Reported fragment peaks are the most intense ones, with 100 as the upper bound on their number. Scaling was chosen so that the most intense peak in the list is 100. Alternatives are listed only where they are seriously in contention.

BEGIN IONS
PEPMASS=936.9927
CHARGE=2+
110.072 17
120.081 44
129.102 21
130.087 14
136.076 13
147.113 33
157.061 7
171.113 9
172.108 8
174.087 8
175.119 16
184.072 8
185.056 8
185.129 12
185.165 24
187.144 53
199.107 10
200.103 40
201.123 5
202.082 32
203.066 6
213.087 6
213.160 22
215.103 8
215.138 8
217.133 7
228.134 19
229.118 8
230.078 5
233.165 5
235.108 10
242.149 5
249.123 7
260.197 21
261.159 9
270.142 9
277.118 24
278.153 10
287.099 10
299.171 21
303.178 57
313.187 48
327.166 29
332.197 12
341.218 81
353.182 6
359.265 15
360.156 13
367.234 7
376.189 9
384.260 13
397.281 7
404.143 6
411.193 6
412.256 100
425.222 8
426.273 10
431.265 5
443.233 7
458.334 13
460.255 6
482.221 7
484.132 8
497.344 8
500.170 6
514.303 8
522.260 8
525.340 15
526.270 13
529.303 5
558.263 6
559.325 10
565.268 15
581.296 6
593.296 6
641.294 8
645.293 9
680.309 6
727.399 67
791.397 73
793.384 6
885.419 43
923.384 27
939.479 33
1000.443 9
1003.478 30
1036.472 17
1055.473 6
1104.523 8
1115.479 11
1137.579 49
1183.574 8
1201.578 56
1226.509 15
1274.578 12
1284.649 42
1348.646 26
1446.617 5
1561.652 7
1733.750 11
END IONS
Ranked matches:
- LVQAIFPTPDPTAM(+15.99)LDK [0.98]
PTMs: oxidation on M14 | Calculated monoisotopic mass: 1871.9703 Da | Bonds covered: 11 of 16 | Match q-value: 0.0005 | Neutral mass: 1871.971 Da | Order not fixed by the main ion series: L1-V2, P9-D10, P11-T12, M14-D16
Explained peaks: 120.081 [Imm-F] | 129.102 [y1-H2O] | 130.087 [y1-NH3] | 147.113 [y1] | 185.165 [a2] | 213.160 [b2] | 299.171 [VQA internal] | 313.187 [QAI internal] | 332.197 [AIF internal] | 341.218 [b3] | 384.260 [a4] | 412.256 [b4] | 443.233 [FPTP internal] | 460.255 [QAIF internal] | 482.221 [PDPTA internal] | 497.344 [a5] | 522.260 [y4] | 525.340 [b5] | 593.296 [y5] | 645.293 [PTAM(+15.99)LD internal] | 727.399 [y7-CH4SO] | 791.397 [y7] | 939.479 [y9-CH4SO] | 1003.478 [y9] | 1104.523 [y10] | 1137.579 [y11-CH4SO] | 1183.574 [y11-H2O] | 1201.578 [y11] | 1284.649 [y12-CH4SO] | 1348.646 [y12]

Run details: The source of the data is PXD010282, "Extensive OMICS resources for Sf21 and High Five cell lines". Organisms in this study: Spodoptera frugiperda and Trichoplusia ni. Experimental condition: strain: Sf21; material: cells; extract: tryptic peptides, high pH reversed-phase prefractionated; method: MaxQuant Andromeda peak list, HCD FTMS. Digestion enzyme: trypsin. Note that fragments of known charge are reported as if singly charged.